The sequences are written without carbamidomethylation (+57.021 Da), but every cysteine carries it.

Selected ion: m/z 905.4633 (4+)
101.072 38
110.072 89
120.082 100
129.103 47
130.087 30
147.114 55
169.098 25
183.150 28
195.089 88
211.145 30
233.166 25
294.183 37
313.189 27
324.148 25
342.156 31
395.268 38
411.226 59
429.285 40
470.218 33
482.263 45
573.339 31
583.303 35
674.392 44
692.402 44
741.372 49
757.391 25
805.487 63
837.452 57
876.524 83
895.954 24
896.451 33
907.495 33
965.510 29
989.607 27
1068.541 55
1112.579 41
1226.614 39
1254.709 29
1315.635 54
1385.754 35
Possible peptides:
  APLEAPILAIPGENNTHQQQQQQFQYTGQLQK [good]
Precursor mass error: +0.4 ppm
Intensity explained: 63%
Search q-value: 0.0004
Protein match: Mitochondrial import inner membrane translocase subunit TIM14 (PAM18, Q59SI2)
Protein positions: 2-33
Organism: Candida albicans
Precursor neutral mass: 3617.824 Da
Residues whose order the peaks leave open: A1-P2, L3-E4, P6-I7, P11-Q23, G28-Q31
Labelled peaks: 147.114 -> y1 +K, 573.339 -> y5, 674.392 -> y6 +T, 837.452 -> y7 +Y, 965.510 -> y8 +Q, 1112.579 -> y9 +F, 1315.635 -> y22²⁺, 169.098 -> b2 +AP, 411.226 -> b4 +LE, 482.263 -> b5 +A, 692.402 -> b7 +PI, 805.487 -> b8 +L, 876.524 -> b9 +A, 989.607 -> b10 +I, 129.103 -> y1-H2O, 130.087 -> y1-NH3, 1254.709 -> b13-H2O, 183.150 -> internal PL-CO, 211.145 -> internal PL, 395.268 -> internal APIL, 101.072 -> imm. Q, 110.072 -> imm. H, 120.082 -> imm. F

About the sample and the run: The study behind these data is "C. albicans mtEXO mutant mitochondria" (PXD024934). Origin (species): Candida albicans. Conditions of this sample: material: isolated mitochondria; extract: FASP trypsin digest. Proteins were proteolysed with trypsin. Spectra were acquired by HCD fragmentation; the instrument was LTQ Orbitrap Elite.